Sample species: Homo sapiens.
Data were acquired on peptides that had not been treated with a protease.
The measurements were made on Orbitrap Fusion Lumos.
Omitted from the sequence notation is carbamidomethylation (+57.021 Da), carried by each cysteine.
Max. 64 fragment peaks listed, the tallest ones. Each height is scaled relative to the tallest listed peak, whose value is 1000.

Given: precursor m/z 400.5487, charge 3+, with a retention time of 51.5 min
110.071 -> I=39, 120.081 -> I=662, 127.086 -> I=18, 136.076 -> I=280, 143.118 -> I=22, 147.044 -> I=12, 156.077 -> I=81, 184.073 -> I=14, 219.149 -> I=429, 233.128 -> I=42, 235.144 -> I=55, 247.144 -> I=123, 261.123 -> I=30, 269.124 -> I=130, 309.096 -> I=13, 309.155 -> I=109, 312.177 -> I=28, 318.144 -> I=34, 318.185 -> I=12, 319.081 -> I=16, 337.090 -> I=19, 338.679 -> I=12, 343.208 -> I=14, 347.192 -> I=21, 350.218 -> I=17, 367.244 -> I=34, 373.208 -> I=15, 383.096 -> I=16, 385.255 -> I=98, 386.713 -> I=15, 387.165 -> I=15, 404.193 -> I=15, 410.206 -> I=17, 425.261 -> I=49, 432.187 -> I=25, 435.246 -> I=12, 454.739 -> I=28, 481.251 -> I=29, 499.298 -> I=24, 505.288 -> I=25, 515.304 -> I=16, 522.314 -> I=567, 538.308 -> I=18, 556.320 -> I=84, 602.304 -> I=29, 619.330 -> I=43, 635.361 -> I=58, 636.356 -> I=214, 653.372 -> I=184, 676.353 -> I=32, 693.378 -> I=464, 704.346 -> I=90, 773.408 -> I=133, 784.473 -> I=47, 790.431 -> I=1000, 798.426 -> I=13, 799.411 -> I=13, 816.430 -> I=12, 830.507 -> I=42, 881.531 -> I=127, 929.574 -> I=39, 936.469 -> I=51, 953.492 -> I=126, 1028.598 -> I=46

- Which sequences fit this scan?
  1. FVYPGNPLRH, high

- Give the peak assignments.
  156.077 is y1, 312.177 is y2, 425.261 is y3, 522.314 is y4, 636.356 is y5, 693.378 is y6, 347.192 is y6^2, 790.431 is y7, 953.492 is y8, 247.144 is b2, 410.206 is b3, 505.288 is y4-NH3, 619.330 is y5-NH3, 676.353 is y6-NH3, 338.679 is y6-NH3^2, 773.408 is y7-NH3, 936.469 is y8-NH3, 219.149 is a2, 233.128 is internal YP-CO, 261.123 is internal YP, 269.124 is internal PGN, 318.144 is internal YPG, 367.244 is internal PLR, 432.187 is internal YPGN, 635.361 is internal PGNPLR, 110.071 is H immonium, 120.081 is F immonium, 136.076 is Y immonium